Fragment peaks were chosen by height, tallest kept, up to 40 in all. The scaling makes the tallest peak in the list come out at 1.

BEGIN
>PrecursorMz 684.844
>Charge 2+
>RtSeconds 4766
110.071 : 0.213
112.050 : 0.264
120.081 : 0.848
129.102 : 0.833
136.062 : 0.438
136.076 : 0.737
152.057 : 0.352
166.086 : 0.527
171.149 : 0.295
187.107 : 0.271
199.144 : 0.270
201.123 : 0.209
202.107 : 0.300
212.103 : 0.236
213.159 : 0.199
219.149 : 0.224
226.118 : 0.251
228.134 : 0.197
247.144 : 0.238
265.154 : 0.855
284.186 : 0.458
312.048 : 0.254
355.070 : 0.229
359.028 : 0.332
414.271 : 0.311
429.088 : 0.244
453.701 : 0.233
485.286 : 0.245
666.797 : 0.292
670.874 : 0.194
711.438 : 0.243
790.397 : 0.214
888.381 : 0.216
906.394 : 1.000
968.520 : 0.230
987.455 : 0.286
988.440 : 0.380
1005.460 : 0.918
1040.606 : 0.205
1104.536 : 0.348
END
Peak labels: 166.086 -> y1, 265.154 -> y2, 247.144 -> b2, 906.394 -> b9, 1005.460 -> b10, 1104.536 -> b11, 888.381 -> b9-H2O, 987.455 -> b10-H2O, 988.440 -> b10-NH3, 219.149 -> a2, 171.149 -> int(VV-CO), 199.144 -> int(VV), 228.134 -> int(VQ), 120.081 -> imm F
Candidate peptides:
* FVQSSGENGVVVF, highly likely
Modified residues: none
Formula: C62H93N15O20
Calculated monoisotopic mass: 1367.6721 Da
Matched intensity: 45%

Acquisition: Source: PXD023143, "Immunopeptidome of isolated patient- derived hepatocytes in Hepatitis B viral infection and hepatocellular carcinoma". Biological source: Homo sapiens. Experimental condition: extract: HLA-I bound peptides (immunoprecipitation). No protease step here; the peptides were measured undigested. The spectra come from Orbitrap Fusion Lumos, and fragmentation was by HCD.